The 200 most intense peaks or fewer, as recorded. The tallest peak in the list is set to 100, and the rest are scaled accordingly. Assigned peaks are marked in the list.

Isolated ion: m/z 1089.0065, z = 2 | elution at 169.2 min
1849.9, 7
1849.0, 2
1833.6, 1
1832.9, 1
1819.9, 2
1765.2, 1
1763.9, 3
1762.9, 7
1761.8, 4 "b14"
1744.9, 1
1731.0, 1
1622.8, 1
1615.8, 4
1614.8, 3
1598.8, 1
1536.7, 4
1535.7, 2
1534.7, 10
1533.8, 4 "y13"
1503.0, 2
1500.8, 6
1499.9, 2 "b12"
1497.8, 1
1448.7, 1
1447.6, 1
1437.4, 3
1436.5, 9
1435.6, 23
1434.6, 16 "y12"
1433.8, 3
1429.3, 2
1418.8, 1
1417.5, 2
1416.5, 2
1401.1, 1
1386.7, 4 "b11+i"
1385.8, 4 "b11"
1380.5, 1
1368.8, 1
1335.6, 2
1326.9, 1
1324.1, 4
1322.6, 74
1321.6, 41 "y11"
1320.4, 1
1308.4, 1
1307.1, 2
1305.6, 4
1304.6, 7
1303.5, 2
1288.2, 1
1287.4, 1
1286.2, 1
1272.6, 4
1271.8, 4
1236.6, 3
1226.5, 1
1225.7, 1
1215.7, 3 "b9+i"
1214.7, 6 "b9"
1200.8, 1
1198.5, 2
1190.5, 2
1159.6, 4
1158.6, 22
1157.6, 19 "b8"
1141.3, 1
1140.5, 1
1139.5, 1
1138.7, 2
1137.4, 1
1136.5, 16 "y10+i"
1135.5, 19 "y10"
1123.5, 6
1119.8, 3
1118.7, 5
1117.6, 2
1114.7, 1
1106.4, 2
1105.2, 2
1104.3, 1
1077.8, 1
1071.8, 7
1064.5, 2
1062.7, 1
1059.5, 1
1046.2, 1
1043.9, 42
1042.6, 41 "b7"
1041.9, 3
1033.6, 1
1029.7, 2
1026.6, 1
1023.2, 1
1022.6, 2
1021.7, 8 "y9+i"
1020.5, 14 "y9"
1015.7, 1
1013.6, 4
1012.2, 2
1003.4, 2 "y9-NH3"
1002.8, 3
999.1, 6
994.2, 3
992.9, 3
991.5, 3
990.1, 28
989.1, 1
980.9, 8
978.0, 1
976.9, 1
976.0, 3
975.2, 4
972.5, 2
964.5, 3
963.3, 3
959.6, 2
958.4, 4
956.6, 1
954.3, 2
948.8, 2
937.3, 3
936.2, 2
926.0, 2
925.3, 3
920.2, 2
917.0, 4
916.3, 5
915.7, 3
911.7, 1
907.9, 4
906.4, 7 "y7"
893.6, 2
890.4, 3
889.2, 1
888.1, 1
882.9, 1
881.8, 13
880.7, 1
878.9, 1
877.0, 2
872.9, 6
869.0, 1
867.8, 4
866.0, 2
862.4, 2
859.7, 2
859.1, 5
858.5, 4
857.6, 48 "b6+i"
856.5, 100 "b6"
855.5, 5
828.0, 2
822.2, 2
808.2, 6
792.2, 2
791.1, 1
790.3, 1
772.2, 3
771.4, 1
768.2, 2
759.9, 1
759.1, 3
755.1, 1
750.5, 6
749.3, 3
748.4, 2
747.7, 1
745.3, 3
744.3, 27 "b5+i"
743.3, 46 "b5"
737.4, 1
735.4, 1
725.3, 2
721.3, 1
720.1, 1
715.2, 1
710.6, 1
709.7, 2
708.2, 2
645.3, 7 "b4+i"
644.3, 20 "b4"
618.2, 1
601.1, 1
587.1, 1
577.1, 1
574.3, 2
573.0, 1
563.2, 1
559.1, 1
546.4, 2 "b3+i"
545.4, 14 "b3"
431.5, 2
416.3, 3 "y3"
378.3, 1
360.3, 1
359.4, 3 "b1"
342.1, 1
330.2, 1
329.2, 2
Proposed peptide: (tmt)-EADVVIWDGGNNDFSFY
Posterior probability: 99%
Mods: a TMT 6/10/11-plex tag on the N-terminus | Molecular formula: C97[13C]4H138N21[15N]O32 | Theoretical neutral mass: 2175.9952 Da | Error: +1.5 ppm | Intensity explained: 44% | Cleavages seen: 12 of 16 | Termini: one end was not made by the enzyme

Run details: Organism(s): Paratrimastix pyriformis. Enzymatic digestion was performed using trypsin. The peptide ions were fragmented by CID; the mass spectrometer was Orbitrap Fusion. Fragments were measured at unit resolution, so match them within 0.5 m/z.